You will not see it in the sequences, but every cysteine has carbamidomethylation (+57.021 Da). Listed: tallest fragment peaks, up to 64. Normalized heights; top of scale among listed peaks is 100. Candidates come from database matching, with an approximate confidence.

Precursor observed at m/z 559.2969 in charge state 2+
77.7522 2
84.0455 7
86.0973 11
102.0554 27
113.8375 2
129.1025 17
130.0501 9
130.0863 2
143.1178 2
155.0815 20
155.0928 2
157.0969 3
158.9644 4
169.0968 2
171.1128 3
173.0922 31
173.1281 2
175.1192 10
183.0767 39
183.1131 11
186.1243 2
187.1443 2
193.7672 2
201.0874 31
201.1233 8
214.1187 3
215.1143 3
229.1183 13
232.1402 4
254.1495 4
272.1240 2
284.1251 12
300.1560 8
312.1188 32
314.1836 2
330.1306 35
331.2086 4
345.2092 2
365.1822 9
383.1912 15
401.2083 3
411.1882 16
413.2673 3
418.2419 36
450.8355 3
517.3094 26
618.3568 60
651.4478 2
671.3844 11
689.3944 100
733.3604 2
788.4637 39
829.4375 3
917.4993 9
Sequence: EAEVATVSVGR
Match probability: 0.99
Modified residues: none
Molecular formula: C46H80N14O18
Theoretical neutral mass: 1116.5775 Da
Error: +1.6 ppm
Share of listed intensity explained: 83%
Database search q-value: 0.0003
Precursor neutral mass: 1116.579 Da
Fragment annotation: y1 175.12; y2 232.14; y3 331.21; y4 418.24; y5 517.31; y6 618.36; y7 689.39; y8 788.46; y9 917.50; b2 201.09; b3 330.13; y2-NH3 215.11; y3-NH3 314.18; y7-H2O 671.38; b2-H2O 183.08; b3-H2O 312.12; b4-H2O 411.19; a1 102.06; a2 173.09; internal VG-CO 129.10; internal VA-CO 143.12; internal VG 157.10; internal VA 171.11; internal TV-CO 173.13; internal TV-H2O 183.11; internal TV 201.12; internal EV 229.12; internal AEV 300.16; imm E-H2O 84.05

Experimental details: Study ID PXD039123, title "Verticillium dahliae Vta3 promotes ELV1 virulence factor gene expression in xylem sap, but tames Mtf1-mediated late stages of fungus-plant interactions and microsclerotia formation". This one is from Verticillium dahliae JR2. Conditions of this sample: strain: JR2; material: mycelium; medium: potato dextrose medium; time: 5 days growth; extract: GFP-Trap pull-down eluate. The peptides result from digestion with trypsin. The data come from Q Exactive HF. Charge deconvolution was applied to those fragments whose charge was readable.